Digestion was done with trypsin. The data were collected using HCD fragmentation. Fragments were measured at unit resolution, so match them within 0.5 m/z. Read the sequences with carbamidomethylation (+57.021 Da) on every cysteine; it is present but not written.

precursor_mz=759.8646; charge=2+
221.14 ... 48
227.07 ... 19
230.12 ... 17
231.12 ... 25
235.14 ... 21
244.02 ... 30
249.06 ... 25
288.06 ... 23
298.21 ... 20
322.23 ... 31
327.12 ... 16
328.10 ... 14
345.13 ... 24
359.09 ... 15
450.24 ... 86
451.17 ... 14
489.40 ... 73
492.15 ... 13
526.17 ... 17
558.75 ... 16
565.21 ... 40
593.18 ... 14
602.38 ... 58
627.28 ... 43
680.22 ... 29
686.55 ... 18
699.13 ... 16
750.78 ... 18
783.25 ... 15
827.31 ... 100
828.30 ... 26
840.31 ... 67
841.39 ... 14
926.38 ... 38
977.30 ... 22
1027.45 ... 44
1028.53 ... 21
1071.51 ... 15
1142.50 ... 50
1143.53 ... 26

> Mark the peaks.
y3 450.24
y4 565.21
y5 680.22
y6 827.31
y7 926.38
y8 1027.45
y9 1142.50
b2 249.06
b4 492.15
b5 593.18
b2-H2O 231.12
b3-H2O 359.09
a2 221.14
precursor-H2O 2+ 750.78
y3 iso1 451.17
y6 iso1 828.30
y8 iso1 1028.53
y9 iso1 1143.53

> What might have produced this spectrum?
  FTQDTVFDDFRK (0.99)

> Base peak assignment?
The ion y6 gives the peak at m/z 827.31; it corresponds to the last 6 residues (FDDFRK), charge 1+.

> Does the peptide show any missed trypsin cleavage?
The sequence shows 1: after R11.

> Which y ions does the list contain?
y3, y4, y5, y6, y7, y8 and y9.